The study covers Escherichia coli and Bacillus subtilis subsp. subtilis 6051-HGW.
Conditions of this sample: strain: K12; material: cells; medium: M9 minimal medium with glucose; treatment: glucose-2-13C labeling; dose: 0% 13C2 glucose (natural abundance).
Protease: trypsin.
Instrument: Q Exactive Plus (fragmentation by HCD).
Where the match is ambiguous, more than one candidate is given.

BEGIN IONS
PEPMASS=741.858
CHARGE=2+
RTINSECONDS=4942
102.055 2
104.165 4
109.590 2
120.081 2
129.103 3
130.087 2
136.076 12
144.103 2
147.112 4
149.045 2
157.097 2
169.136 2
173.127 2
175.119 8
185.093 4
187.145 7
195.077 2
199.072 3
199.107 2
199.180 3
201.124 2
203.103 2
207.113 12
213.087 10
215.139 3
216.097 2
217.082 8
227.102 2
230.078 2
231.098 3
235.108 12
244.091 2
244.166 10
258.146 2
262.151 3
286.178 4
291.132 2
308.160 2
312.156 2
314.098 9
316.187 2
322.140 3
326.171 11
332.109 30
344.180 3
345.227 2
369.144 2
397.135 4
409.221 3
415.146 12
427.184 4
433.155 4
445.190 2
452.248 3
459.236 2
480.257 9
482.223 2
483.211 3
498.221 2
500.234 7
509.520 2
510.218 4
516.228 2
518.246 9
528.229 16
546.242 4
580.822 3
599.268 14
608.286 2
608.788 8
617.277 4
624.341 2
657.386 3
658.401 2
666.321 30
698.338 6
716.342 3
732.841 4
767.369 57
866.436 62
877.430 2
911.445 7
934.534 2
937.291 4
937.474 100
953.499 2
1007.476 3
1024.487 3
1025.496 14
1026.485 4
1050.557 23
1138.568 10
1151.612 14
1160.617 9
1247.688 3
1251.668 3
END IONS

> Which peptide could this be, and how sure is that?
TN[Deamidated]DTLAVTGEAFSR
Conf.: 99%
Competing matches: none

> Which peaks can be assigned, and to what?
175.119 → y1
262.151 → y2
409.221 → y3
480.257 → y4
666.321 → y6
767.369 → y7
866.436 → y8
937.474 → y9
1050.557 → y10
1151.612 → y11
217.082 → b2
332.109 → b3
433.155 → b4
546.242 → b5
617.277 → b6
716.342 → b7
199.072 → b2-H2O
314.098 → b3-H2O
415.146 → b4-H2O
528.229 → b5-H2O
599.268 → b6-H2O
698.338 → b7-H2O
518.246 → a5
173.127 → internal-VT-CO
187.145 → internal-TL-CO
201.124 → internal-VT
207.113 → internal-FS-CO
215.139 → internal-TL
235.108 → internal-FS
258.146 → internal-VTG
286.178 → internal-TLA
445.190 → internal-N[Deamidated]DTL
102.055 → Imm-E
120.081 → Imm-F

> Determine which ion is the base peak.
Ion y9 is the peak at m/z 937.474: the last 9 residues (AVTGEAFSR), charge 1+.

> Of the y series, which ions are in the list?
y1, y2, y3, y4, y6, y7, y8, y9, y10 and y11.